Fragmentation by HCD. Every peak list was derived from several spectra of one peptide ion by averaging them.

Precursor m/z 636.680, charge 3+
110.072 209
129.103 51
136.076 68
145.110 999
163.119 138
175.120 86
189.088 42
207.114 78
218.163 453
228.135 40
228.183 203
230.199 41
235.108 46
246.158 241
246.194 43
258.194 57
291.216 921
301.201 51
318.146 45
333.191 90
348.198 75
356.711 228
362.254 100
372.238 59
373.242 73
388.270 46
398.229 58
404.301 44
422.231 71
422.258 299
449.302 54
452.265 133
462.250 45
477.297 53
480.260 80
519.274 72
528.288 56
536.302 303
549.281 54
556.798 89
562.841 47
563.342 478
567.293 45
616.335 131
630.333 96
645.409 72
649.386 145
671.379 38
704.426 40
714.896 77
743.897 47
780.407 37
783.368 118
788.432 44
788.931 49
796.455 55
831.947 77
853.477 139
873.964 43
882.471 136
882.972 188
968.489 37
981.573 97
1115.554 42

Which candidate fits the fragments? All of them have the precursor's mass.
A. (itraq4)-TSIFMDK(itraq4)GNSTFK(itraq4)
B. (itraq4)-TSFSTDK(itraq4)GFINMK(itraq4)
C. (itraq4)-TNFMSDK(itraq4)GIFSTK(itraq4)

Choose B, (itraq4)-TSFSTDK(itraq4)GFINMK(itraq4).

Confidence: very high
Annotation: 291.216 y1, 422.258 y2, 536.302 y3, 649.386 y4, 796.455 y5, 853.477 y6, 563.342 y7^2, 671.379 y9^2, 714.896 y10^2, 788.432 y11^2, 831.947 y12^2, 246.158 b1, 333.191 b2, 480.260 b3, 567.293 b4, 783.368 b6, 528.288 b7^2, 556.798 b8^2, 630.333 b9^2, 743.897 b11^2, 519.274 y3-NH3, 462.250 b3-H2O, 549.281 b4-H2O, 218.163 a1, 452.265 a3, 189.088 internal-ST, 207.114 internal-SF-CO, 228.135 internal-IN, 235.108 internal-SF, 477.297 internal-K(itraq4)GF, 145.110 whole tag, 788.931 y11^2 isotope